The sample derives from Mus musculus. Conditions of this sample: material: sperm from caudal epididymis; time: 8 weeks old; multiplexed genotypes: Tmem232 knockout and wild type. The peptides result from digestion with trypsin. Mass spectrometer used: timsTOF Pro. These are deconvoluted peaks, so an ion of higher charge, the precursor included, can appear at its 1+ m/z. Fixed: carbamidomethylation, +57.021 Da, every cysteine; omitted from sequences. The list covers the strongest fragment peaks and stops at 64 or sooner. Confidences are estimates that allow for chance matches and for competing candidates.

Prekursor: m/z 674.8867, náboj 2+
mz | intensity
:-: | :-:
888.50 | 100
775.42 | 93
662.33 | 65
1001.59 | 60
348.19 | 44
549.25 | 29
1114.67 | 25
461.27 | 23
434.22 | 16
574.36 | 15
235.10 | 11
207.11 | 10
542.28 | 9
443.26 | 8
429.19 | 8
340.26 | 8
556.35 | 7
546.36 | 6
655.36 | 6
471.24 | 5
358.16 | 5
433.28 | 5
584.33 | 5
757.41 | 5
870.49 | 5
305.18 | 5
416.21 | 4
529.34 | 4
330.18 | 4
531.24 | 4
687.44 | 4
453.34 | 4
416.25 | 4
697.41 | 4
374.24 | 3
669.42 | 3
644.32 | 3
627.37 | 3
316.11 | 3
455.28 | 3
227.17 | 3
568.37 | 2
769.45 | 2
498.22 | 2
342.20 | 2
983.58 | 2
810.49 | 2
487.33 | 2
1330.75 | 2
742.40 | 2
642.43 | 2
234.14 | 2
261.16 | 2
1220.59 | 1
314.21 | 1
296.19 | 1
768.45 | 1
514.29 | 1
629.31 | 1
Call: SFLLLILDEASK
Estimated probability: 99%
Other contenders: n/a
Mods: none
Mass error: -4.5 ppm
Ions assigned: 207.11 -> a2 | 227.17 -> LL internal | 234.14 -> y2 | 235.10 -> b2 | 261.16 -> FL internal | 305.18 -> y3 | 316.11 -> DEA internal | 330.18 -> b3-H2O | 340.26 -> LLL internal | 348.19 -> b3 | 358.16 -> LDE internal | 374.24 -> FLL internal | 416.21 -> y4-H2O | 429.19 -> LDEA internal | 433.28 -> a4 | 434.22 -> y4 | 443.26 -> b4-H2O | 453.34 -> LLLI internal | 455.28 -> LILD internal | 461.27 -> b4 | 471.24 -> ILDE internal | 487.33 -> FLLL internal | 531.24 -> y5-H2O | 546.36 -> a5 | 549.25 -> y5 | 556.35 -> b5-H2O | 574.36 -> b5 | 644.32 -> y6-H2O | 662.33 -> y6 | 669.42 -> b6-H2O | 687.44 -> b6 | 757.41 -> y7-H2O | 775.42 -> y7 | 870.49 -> y8-H2O | 888.50 -> y8 | 983.58 -> y9-H2O | 1001.59 -> y9 | 1114.67 -> y10